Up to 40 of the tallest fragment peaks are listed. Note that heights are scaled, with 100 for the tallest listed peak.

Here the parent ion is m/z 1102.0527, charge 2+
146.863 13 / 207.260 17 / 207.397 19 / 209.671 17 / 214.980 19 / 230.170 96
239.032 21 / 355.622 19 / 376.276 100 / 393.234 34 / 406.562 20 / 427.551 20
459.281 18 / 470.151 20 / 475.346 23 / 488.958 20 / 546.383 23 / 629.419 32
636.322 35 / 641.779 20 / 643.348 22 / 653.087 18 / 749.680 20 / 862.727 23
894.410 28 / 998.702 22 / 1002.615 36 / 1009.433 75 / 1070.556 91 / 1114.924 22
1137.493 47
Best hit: (tmt)-YGGEEEDQPIYM(ox)AVK(tmt)
Confidence: 0.99
Modified residues: a TMT 6/10/11-plex tag on the N-terminus, oxidation on M12 and a TMT 6/10/11-plex tag on K15
Chemical formula: C92[13C]8H153N19[15N]2O32S
Monoisotopic mass: 2202.0920 Da
Precursor error: -0.5 ppm
Cleavages seen: 8 of 14
From protein: Neudesin (NENF, A0A8C0RUJ6)
Protein positions: 57-71
Organism: Canis lupus
Neutral mass: 2202.091 Da
Fragment ions: 376.28 (y1) | 230.17 (cleaved tag) | 1009.43 (b7) | 1137.49 (b8) | 1002.62 (y7-CH4SO) | 636.32 (b4) | 393.23 (b1) | 629.42 (y4-CH4SO) | 894.41 (b6) | 546.38 (y3) | 475.35 (y2)

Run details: Sampled organism(s): Canis lupus familiaris. Sample details: strain: MDCK-II. Cleaved with trypsin. Measured on Orbitrap Fusion Lumos.